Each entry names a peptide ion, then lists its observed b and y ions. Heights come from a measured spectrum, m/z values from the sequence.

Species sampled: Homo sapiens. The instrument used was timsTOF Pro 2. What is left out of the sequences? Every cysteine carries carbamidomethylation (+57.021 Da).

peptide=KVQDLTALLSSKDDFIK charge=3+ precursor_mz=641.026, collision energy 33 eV
407.2653 | 0.31 "y3"
470.2427 | 0.45 "y8^2"
471.2562 | 0.65 "b4"
522.2922 | 0.30 "y4"
526.7848 | 0.41 "y9^2"
583.3268 | 0.43 "y10^2"
584.3402 | 1.00 "b5"
637.3192 | 0.21 "y5"
685.3879 | 0.35 "b6"
700.3932 | 0.22 "b13^2"
756.4250 | 0.21 "b7"
757.9067 | 0.35 "b14^2"
765.4141 | 0.35 "y6"
852.4462 | 0.05 "y7"
869.5091 | 0.29 "b8"
939.4782 | 0.52 "y8"
1165.6464 | 0.13 "y10"
1236.6835 | 0.10 "y11"

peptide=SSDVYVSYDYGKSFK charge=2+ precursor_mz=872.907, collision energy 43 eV
290.0983 | 0.89 "b3"
389.1667 | 0.52 "b4"
509.3082 | 0.80 "y4"
552.2300 | 0.86 "b5"
566.3297 | 0.54 "y5"
651.2985 | 1.00 "b6"
729.3930 | 0.85 "y6"
738.3304 | 0.89 "b7"
844.4199 | 0.77 "y7"
1007.4833 | 0.46 "y8"
1094.5153 | 0.81 "y9"
1193.5837 | 0.43 "y10"
1356.6471 | 0.30 "y11"

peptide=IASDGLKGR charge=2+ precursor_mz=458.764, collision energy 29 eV
360.2354 | 0.27 "y3"
444.2089 | 0.10 "b5"
473.3195 | 0.13 "y4"
530.3409 | 0.47 "y5"
645.3679 | 0.67 "y6"
732.3999 | 1.00 "y7"
803.4370 | 0.35 "y8"

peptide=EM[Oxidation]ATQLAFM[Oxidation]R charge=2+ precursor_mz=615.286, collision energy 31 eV
277.0853 | 0.62 "b2"
348.1224 | 0.26 "b3"
449.1701 | 0.44 "b4"
469.2228 | 0.20 "y3"
540.2599 | 1.00 "y4"
653.3439 | 0.52 "y5"
781.4025 | 0.44 "y6"
882.4502 | 0.35 "y7"
953.4873 | 0.40 "y8"

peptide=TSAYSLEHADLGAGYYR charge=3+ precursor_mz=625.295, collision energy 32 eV
338.1823 | 0.10 "y2"
400.2085 | 0.12 "y7^2"
423.1874 | 0.19 "b4"
501.2456 | 0.13 "y3"
510.2195 | 0.14 "b5"
538.2382 | 0.13 "b10^2"
558.2671 | 0.32 "y4"
561.7700 | 0.35 "y10^2"
594.7802 | 0.09 "b11^2"
623.3035 | 0.09 "b6"
626.2913 | 0.17 "y11^2"
629.3042 | 0.22 "y5"
682.8333 | 0.47 "y12^2"
686.3256 | 0.79 "y6"
687.3203 | 0.19 "b14^2"
726.3493 | 0.76 "y13^2"
752.3461 | 0.05 "b7"
799.4097 | 0.43 "y7"
807.8810 | 0.50 "y14^2"
843.3995 | 1.00 "y15^2"
886.9156 | 0.37 "y16^2"
889.4050 | 0.17 "b8"
914.4366 | 0.57 "y8"
960.4421 | 0.06 "b9"
985.4738 | 0.71 "y9"
1075.4691 | 0.08 "b10"
1122.5327 | 0.29 "y10"
1188.5531 | 0.08 "b11"
1251.5753 | 0.08 "y11"
1316.6117 | 0.07 "b13"
1364.6593 | 0.04 "y12"
1451.6914 | 0.06 "y13"
1614.7546 | 0.06 "y14"
1685.7919 | 0.03 "y15"

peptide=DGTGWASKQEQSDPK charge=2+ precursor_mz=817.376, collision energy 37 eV
244.1656 | 1.00 "y2"
331.1248 | 0.60 "b4"
359.1925 | 0.20 "y3"
517.2042 | 0.68 "b5"
574.2831 | 0.87 "y5"
588.2413 | 0.35 "b6"
675.2733 | 0.56 "b7"
703.3257 | 0.92 "y6"
803.3682 | 0.76 "b8"
831.3843 | 0.36 "y7"
931.4268 | 0.53 "b9"
959.4792 | 0.43 "y8"
1046.5112 | 0.21 "y9"
1060.4694 | 0.37 "b10"
1117.5483 | 0.37 "y10"
1275.5601 | 0.27 "b12"
1390.5869 | 0.86 "b13"

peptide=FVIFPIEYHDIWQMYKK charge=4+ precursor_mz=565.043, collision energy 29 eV
247.1441 | 0.28 "b2"
275.2078 | 0.24 "y2"
438.2711 | 0.23 "y3"
507.2966 | 0.04 "b4"
569.3116 | 0.27 "y4"
604.3494 | 0.26 "b5"
624.8134 | 1.00 "y9^2"
697.3702 | 0.20 "y5"
706.3450 | 0.37 "y10^2"
770.8663 | 0.40 "y11^2"
827.4083 | 0.39 "y12^2"
846.4760 | 0.26 "b7"
875.9347 | 0.72 "y13^2"
883.4495 | 0.14 "y6"
949.4689 | 0.34 "y14^2"
996.5335 | 0.24 "y7"
1006.0109 | 0.19 "y15^2"
1055.5452 | 0.08 "y16^2"
1111.5604 | 0.20 "y8"
1248.6194 | 0.29 "y9"
1261.6252 | 0.12 "b10"
1540.7253 | 0.04 "y11"